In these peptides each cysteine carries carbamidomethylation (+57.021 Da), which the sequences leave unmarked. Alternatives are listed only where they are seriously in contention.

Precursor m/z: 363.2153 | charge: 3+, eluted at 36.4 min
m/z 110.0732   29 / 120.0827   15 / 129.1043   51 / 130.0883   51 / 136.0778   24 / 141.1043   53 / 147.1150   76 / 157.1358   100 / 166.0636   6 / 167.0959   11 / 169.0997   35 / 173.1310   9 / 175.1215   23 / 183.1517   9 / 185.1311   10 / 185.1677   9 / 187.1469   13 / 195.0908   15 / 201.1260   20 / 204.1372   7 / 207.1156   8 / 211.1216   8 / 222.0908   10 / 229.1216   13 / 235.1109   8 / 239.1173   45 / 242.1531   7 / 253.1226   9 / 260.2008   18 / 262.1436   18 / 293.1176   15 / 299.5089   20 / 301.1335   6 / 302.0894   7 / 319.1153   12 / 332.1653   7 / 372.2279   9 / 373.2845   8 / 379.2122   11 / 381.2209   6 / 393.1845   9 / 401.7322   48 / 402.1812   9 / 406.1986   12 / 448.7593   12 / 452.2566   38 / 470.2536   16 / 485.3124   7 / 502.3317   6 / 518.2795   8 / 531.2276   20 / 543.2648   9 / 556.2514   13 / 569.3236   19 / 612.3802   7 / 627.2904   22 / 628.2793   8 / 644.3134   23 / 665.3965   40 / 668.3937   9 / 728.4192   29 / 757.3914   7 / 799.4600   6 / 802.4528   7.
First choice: AITHYEIIK
Match probability: 99%
Elemental formula: C51H82N12O14 | Monoisotopic mass: 1086.6073 Da | Explained intensity: 47% | From protein: RNA pseudouridylate synthase (BTBSAS_90089, A0A1D2LPP1) | Location: 203-211 | Measured neutral mass: 1086.624 Da | Order not shown by the fragments: A1-I2
Matched peaks: 110.0732 (imm H), 129.1043 (y_1-H2O), 130.0883 (y_1-NH3), 136.0778 (imm Y), 147.1150 (y_1), 157.1358 (a_2), 185.1311 (b_2), 187.1469 (y_3++), 260.2008 (y_2), 373.2845 (y_3), 401.7322 (y_6++), 402.1812 (int THY), 452.2566 (y_7++), 502.3317 (y_4), 531.2276 (int THYE), 543.2648 (int HYEI), 665.3965 (y_5), 802.4528 (y_6)

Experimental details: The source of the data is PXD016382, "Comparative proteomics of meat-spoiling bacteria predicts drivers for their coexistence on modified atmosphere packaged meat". The sample: material: bacterial cells; medium: meat simulation medium; time: exponential growth phase. Cleavage enzyme: trypsin. Run on Q Exactive HF-X, fragmented with HCD.